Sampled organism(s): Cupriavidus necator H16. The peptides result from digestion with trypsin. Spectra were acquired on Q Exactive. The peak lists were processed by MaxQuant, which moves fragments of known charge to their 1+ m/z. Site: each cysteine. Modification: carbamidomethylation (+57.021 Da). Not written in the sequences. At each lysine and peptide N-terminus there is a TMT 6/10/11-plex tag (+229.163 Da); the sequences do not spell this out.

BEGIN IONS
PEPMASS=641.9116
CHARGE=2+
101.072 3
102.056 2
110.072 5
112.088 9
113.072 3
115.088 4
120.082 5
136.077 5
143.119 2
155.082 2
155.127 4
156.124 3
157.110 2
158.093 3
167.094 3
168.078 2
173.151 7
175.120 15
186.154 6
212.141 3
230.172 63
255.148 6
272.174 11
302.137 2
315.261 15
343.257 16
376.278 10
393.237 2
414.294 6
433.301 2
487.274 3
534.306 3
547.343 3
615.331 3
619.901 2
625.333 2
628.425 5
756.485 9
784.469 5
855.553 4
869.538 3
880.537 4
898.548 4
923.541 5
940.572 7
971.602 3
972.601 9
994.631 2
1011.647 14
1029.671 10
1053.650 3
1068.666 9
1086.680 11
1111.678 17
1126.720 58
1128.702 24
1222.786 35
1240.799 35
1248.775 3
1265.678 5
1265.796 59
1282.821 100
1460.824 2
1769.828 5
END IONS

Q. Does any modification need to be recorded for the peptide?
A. Negative.

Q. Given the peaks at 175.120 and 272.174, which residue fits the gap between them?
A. The separation is 97.054, consistent with proline (P) at residue mass 97.053.

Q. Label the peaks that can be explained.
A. immonium Q 101.072, immonium R-NH3 112.088, y(1)-H2O+ 157.110, y(1)-NH3+ 158.093, y(1)+ 175.120, tag ion 230.172, y(2)-NH3+ 255.148, y(2)+ 272.174, a(1)+ 315.261, b(1)+ 343.257, b(2)+ 414.294, b(4)+ 628.425, b(5)+ 756.485, b(6)+ 855.553, y(7)+ 869.538, y(8)-NH3+ 923.541, y(8)+ 940.572, b(7)-NH3+ 994.631, b(7)+ 1011.647, p+ 1282.821

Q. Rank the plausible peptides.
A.
1. IATLQVRPR	high

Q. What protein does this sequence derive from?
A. Malate synthase (aceB, Q0K9K7), residues 157 to 165.